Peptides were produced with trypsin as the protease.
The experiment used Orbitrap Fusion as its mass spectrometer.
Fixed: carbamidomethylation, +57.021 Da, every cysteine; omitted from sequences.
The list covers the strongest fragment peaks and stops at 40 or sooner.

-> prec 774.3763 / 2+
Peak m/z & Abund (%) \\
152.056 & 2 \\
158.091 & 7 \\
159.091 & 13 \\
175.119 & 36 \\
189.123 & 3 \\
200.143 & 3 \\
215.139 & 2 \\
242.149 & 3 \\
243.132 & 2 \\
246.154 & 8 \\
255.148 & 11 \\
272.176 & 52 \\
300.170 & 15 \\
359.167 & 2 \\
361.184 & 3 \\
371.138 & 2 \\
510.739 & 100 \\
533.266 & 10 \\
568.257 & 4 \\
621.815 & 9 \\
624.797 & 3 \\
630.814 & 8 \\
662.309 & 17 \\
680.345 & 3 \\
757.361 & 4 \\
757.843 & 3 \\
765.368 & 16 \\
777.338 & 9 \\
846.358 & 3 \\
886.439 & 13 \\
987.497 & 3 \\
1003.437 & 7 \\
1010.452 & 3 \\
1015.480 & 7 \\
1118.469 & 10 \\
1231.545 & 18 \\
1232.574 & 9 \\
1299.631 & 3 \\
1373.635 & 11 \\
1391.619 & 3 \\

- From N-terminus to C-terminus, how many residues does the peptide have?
  13 residues in total.

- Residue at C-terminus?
  R (arginine).

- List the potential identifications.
  WIIDSRDEATGER
Confidence in the match: near certain, 99%
Could also be: none in contention

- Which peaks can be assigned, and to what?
    175.119 y1 +R
  361.184 y3 +GE
  533.266 y5 +AT
  662.309 y6 +E
  777.338 y7 +D
  510.739 y9^2+ +SR
  568.257 y10^2+ +D
  624.797 y11^2+ +I
  300.170 b2 +WI
  886.439 b7
  1015.480 b8 +E
  1373.635 b12
  158.091 y1-NH3
  1003.437 y9-NH3
  1118.469 y10-NH3
  1231.545 y11-NH3
  272.176 a2
  765.368 parent-H2O^2+
  359.167 internal DSR
  159.091 imm. W

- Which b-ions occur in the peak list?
  b2, b7, b8 and b12.

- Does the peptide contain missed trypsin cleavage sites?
  Missed after R6; count 1.

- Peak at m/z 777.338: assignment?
  The m/z 777.338 peak is y7, meaning the last 7 residues (DEATGER), charge 1+.